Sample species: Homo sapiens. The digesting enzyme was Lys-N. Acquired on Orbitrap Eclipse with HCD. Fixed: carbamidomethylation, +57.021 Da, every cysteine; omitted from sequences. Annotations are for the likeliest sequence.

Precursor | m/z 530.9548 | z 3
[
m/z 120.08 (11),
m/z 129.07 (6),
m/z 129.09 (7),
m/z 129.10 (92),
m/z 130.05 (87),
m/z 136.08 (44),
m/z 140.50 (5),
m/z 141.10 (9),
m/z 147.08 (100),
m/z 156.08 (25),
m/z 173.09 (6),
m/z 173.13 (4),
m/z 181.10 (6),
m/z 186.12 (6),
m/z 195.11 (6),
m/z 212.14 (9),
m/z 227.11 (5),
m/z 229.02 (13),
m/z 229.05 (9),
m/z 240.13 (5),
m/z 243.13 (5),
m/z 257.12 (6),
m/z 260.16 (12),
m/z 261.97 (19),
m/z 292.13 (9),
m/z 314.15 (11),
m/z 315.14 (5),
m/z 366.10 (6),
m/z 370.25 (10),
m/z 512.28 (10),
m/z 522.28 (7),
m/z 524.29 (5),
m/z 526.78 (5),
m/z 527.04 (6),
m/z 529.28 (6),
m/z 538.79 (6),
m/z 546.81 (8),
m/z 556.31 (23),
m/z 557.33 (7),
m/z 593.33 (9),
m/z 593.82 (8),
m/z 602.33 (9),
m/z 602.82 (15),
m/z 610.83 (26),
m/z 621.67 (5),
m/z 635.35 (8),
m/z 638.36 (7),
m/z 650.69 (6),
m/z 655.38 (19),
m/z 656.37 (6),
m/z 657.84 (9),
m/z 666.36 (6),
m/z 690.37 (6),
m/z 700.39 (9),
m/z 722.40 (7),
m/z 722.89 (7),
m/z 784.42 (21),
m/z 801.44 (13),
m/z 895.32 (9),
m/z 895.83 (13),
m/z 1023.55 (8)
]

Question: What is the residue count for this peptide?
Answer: A total of 13 residues.

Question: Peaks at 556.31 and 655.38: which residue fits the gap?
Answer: Difference 99.07, in line with valine (V) (residue mass 99.07).

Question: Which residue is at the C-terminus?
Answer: Glutamine [Q].

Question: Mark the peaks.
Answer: y1+ 147.08, y2+ 260.16, b3+ 370.25, b5+ 556.31, b6+ 655.38, b7+ 784.42, b10++ 602.33, b12++ 722.89, y1-H2O+ 129.07, y1-NH3+ 130.05, y2-NH3+ 243.13, b9-H2O++ 529.28, b11-NH3++ 657.84, int(QQ) 257.12, int(YQ) 292.13, imm Y 136.08

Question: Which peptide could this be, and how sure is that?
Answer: KLQGEVEKYQQLQ, very strong, 99%

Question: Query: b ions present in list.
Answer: b3, b5, b6, b7, b10 and b12.

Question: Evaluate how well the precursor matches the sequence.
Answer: Calculated m/z: 530.9544; error: +0.8 ppm.